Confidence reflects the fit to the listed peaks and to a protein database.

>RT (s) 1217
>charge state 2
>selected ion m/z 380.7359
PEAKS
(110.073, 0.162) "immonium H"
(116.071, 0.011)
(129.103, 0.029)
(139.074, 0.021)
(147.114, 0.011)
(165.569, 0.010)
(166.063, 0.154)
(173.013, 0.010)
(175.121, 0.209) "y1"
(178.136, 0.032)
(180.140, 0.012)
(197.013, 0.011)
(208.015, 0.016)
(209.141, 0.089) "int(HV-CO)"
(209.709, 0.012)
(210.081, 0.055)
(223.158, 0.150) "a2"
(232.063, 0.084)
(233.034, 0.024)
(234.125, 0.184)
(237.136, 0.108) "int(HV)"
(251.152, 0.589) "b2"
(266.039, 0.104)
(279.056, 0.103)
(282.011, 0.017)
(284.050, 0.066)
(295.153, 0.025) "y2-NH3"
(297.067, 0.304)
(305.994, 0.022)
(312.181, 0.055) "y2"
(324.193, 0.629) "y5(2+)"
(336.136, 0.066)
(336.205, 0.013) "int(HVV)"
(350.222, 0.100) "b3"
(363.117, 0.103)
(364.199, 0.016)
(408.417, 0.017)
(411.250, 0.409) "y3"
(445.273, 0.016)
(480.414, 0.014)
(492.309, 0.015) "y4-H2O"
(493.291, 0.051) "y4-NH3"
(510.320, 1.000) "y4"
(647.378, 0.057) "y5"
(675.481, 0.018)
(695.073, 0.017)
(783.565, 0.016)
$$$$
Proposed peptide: LHVVHR, 99%
Mods: none
Calculated monoisotopic mass: 759.4504 Da
Cleavages seen: 5 of 5
Species: Homo sapiens
Neutral mass: 759.457 Da
Order not fixed by the main ion series: none

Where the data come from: The origin of the sample is Homo sapiens. Enzyme: trypsin. Fragmentation technique: HCD.